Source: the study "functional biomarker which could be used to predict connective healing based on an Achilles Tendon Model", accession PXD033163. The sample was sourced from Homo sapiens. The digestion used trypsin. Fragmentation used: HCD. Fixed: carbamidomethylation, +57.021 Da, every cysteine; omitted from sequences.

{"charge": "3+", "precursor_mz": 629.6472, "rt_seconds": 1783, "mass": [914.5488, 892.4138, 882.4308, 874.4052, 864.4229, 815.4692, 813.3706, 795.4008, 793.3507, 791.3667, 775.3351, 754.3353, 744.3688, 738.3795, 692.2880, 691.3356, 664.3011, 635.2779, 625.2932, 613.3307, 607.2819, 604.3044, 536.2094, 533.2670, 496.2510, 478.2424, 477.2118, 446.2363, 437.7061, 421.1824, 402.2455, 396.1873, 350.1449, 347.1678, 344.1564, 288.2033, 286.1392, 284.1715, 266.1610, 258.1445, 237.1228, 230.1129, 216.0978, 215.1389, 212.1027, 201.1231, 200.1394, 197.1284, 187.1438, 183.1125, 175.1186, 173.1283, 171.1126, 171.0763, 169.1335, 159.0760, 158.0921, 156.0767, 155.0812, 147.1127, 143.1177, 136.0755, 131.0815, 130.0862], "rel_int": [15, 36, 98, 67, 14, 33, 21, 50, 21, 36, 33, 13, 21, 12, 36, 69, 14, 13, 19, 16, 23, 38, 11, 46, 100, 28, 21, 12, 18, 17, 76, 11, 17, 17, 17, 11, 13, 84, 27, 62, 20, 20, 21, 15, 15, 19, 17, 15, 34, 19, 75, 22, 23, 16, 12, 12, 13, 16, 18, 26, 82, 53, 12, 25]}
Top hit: VPGHEDGVTISGLEPDHK
Reliability: 99%
Elemental formula: C81H127N23O29
Calculated monoisotopic mass: 1885.9170 Da
Error: +1.5 ppm
Taxon: Homo sapiens
Observed mass: 1885.920 Da
Order taken from the database: V1-P2, G3-D6, G7-V8, P15-D16
Ions assigned: 147.11 [y(1)], 284.17 [y(2)], 496.25 [y(4)], 625.29 [y(5)], 738.38 [y(6)], 795.40 [y(7)], 882.43 [y(8)], 197.13 [b(2)], 635.28 [b(6)], 791.37 [b(8)], 396.19 [b(8)^2+], 892.41 [b(9)], 130.09 [y(1)-NH3], 266.16 [y(2)-H2O], 478.24 [y(4)-H2O], 607.28 [y(5)-H2O], 864.42 [y(8)-H2O], 874.41 [b(9)-H2O], 437.71 [b(9)-H2O^2+], 169.13 [a(2)], 258.14 [internal-GVT], 350.14 [internal-PDH], 421.18 [internal-PGHE], 536.21 [internal-PGHED]